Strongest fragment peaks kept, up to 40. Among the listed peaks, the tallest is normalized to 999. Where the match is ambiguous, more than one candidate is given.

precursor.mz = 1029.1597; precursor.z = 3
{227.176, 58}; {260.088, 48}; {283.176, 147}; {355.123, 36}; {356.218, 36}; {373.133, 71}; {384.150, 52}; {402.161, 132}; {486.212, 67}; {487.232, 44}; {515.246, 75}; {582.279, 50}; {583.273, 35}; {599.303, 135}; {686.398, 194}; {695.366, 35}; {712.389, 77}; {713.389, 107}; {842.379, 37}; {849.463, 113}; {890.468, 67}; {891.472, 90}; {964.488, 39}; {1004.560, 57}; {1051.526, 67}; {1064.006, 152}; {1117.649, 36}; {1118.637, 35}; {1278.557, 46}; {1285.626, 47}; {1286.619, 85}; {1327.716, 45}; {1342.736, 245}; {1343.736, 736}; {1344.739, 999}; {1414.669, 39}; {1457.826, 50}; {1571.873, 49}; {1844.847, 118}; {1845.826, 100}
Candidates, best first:
1) SGDAAIVDMVPGKPMCVESFSDYPPLGRF 0.90
Elemental formula: C137H209N33O42S3
Theoretical neutral mass: 3084.4395 Da
Mass error: +5.8 ppm
Matched intensity: 27%
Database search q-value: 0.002
Species: Mus musculus
Precursor neutral mass: 3084.457 Da
Cleavage: one end was not made by the enzyme
Fragment matches:
b3 260.088
int. PGK 283.176
b5-H2O 384.150
b5 402.161
b6 515.246
y6 686.398
b9-H2O 842.379
y7 849.463
y8 964.488
y9 1051.526
y19^2 1064.006
y11 1285.626
y12 1414.669
y16 1844.847

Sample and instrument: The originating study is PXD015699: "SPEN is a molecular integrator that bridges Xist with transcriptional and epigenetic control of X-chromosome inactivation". The sample is from Mus musculus. The sample: material: nuclear extract; extract: GFP-trap immunoprecipitate. The proteins had been digested by trypsin. Recorded with HCD fragmentation (instrument: Q Exactive HF-X).